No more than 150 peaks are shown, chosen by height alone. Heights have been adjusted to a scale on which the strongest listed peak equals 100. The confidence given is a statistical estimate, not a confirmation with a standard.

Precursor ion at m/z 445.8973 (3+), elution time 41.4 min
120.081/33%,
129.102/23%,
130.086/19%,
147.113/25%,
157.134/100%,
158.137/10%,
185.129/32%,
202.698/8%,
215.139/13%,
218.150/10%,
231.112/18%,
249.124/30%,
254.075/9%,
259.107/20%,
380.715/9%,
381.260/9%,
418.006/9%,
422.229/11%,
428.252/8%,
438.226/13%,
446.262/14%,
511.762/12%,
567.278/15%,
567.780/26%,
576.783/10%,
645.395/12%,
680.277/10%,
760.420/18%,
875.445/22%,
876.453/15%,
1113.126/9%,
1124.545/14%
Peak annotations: 147.11 is y1, 218.15 is y2, 645.40 is y6, 760.42 is y7, 380.72 is y7^2, 875.45 is y8, 438.23 is y8^2, 511.76 is y9^2, 185.13 is b2, 129.10 is y1-H2O, 130.09 is y1-NH3, 428.25 is y4-H2O, 567.28 is y10-H2O^2, 157.13 is a2, 120.08 is imm. F, 158.14 is a2 M+1, 876.45 is y8 M+1
Interpretation: ALEFDDAKDLAK
Match probability: 0.99
Error: -1.3 ppm
Explained intensity: 64%
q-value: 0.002
Neutral mass: 1334.670 Da
Order taken from the database: A1-L2, A7-L10

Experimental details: The proteins were cleaved with trypsin. MS/MS on Orbitrap Fusion, fragmentation by HCD.